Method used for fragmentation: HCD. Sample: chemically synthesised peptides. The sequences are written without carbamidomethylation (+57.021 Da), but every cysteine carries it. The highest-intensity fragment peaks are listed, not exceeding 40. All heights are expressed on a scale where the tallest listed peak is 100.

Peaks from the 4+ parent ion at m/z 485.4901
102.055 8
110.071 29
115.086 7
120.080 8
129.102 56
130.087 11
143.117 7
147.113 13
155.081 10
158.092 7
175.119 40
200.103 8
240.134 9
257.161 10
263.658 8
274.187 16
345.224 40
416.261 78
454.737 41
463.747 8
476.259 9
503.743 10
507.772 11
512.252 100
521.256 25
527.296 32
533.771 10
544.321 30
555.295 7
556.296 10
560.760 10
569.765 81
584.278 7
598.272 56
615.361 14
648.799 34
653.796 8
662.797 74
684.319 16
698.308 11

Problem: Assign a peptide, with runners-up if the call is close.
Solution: APRRPQSDDDGEAQAAVR
Chance of being right: 99%

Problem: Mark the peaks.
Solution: [(102.055, "immonium E"), (158.092, "y1-NH3"), (175.119, "y1"), (200.103, "int. AQ"), (257.161, "y2-NH3"), (274.187, "y2"), (345.224, "y3"), (416.261, "y4"), (454.737, "b8++"), (503.743, "b9-NH3++"), (512.252, "b9++"), (527.296, "y5-NH3"), (544.321, "y5"), (560.760, "b10-H2O++"), (569.765, "b10++"), (598.272, "b11++"), (615.361, "y6"), (653.796, "b12-H2O++"), (662.797, "b12++")]

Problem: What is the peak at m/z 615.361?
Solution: m/z 615.361: y6, the last 6 residues (AQAAVR), charge 1+.

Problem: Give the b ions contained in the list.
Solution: b8, b9, b10, b11 and b12.